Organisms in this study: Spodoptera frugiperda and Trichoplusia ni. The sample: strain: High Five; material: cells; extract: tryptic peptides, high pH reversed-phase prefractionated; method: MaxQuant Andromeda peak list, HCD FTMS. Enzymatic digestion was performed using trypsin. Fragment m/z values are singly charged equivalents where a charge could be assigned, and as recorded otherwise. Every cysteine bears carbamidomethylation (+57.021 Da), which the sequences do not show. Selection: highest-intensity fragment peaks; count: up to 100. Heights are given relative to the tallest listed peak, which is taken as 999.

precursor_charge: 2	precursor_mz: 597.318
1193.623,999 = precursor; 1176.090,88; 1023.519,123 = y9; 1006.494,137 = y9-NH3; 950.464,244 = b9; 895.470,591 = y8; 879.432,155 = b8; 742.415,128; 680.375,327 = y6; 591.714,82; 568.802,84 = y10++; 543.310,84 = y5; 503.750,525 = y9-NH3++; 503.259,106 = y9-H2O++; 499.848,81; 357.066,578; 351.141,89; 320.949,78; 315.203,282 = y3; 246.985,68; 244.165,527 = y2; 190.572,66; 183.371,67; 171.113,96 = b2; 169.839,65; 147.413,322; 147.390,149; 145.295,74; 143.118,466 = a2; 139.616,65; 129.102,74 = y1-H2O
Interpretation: GLQSQHLDAPK, confident
Mods: none; Theoretical neutral mass: 1192.6200 Da; Share of listed intensity explained: 71%; Bond coverage: 7 of 10; Observed mass: 1192.621 Da; Residues the ladder does not order: S4-Q5, L7-D8, P10-K11